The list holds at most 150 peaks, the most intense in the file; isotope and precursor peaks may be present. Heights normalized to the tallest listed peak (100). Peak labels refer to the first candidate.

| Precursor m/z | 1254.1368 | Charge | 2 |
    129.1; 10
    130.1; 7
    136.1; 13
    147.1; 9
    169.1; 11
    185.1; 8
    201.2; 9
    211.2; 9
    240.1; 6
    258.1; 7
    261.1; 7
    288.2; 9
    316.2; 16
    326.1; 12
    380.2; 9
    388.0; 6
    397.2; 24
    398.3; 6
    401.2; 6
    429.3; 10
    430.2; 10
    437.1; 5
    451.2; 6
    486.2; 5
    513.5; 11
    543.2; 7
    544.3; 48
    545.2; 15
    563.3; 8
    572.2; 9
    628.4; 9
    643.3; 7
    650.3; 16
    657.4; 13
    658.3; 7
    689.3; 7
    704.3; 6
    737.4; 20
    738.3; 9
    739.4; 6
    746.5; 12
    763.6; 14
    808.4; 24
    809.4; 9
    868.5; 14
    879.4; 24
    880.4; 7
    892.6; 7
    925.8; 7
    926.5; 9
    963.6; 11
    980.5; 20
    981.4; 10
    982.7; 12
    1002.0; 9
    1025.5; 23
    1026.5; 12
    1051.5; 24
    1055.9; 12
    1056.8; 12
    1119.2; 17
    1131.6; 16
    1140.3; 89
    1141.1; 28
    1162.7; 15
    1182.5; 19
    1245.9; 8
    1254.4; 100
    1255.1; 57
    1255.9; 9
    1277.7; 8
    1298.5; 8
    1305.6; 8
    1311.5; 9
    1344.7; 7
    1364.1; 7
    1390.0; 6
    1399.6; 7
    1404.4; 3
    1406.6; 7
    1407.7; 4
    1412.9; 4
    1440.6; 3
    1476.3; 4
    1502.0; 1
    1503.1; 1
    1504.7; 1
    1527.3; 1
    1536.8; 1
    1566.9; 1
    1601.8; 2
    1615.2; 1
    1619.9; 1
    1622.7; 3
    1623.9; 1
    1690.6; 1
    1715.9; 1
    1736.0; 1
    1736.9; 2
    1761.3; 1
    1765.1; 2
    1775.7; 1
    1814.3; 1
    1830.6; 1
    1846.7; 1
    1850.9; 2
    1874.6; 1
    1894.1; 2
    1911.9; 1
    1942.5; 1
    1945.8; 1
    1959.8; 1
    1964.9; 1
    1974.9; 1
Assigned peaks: 147.1: y1 +K, 650.3: y5, 763.6: y6 +L, 892.6: y7 +E, 963.6: y8 +A, 1162.7: y10 +QA, 1277.7: y11 +D, 1406.6: y12 +E, 704.3: y12(2+), 1622.7: y14 +SE, 868.5: y15(2+) +I, 1850.9: y16 +D, 982.7: y17(2+) +I, 1140.3: y20(2+) +PAF, 326.1: b3 +[Acetyl]-SVP, 397.2: b4 +A, 544.3: b5 +F, 657.4: b6 +I, 129.1: y1-H2O, 746.5: y6-NH3, 211.2: b2-H2O, 380.2: b4-NH3, 201.2: a2, 136.1: imm. Y, 398.3: b4+i, 545.2: b5+i, 658.3: b6+i, 1407.7: y12+i, 1623.9: y14+i
Ranking:
#1 [Acetyl]-SVPAFIDISEEDQAAELRAYLK (99%)
Modified residues: acetylation on the N-terminus; Elemental formula: C112H175N27O38; Matched intensity: 35%; Bond coverage: 15 of 21; Protein match: Eukaryotic translation initiation factor 3 subunit M (Eif3m, Q99JX4); Protein positions: 2-23; Observed mass: 2506.259 Da; Order not shown by the fragments: S1-V2, S9-E10, Q13-A14, R18-L21

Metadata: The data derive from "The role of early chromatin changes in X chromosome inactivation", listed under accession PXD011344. In terms of species, the sample is from Mus musculus. Protease: trypsin. Tandem mass spectra were obtained on Orbitrap Fusion by means of HCD fragmentation. Fragments were measured at unit resolution, so match them within 0.5 m/z.